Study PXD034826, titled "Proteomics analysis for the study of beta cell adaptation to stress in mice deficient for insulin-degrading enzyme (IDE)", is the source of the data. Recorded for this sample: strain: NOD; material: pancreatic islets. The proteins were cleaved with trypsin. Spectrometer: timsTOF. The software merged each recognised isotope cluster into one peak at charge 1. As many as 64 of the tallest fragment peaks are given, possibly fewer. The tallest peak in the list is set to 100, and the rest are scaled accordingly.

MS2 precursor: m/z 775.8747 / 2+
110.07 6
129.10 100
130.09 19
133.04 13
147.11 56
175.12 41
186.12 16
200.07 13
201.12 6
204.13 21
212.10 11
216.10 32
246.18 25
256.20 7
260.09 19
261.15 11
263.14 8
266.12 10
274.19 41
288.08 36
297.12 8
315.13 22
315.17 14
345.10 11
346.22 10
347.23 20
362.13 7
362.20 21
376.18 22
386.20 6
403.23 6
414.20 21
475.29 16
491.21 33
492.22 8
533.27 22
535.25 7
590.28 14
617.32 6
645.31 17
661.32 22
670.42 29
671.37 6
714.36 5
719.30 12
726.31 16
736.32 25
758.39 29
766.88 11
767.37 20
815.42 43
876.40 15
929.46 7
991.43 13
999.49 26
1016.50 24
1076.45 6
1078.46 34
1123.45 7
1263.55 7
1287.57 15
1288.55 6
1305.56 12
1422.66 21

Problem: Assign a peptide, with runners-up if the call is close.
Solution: KGEGYSNPNEGATVK - 0.99

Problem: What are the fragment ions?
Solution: 129.10 (y1-H2O) | 130.09 (y1-NH3) | 147.11 (y1) | 186.12 (b2) | 246.18 (y2) | 315.17 (b3) | 347.23 (y3) | 475.29 (y5) | 535.25 (b5) | 590.28 (y11++) | 719.30 (b7-NH3) | 736.32 (b7) | 766.88 (precursor-H2O++) | 767.37 (precursor-NH3++) | 815.42 (y8) | 929.46 (y9) | 999.49 (y10-NH3) | 1016.50 (y10) | 1076.45 (b10) | 1287.57 (b13-H2O) | 1288.55 (b13-NH3) | 1305.56 (b13) | 1422.66 (y14)

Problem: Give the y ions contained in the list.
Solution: y1, y2, y3, y5, y8, y9, y10, y11 and y14.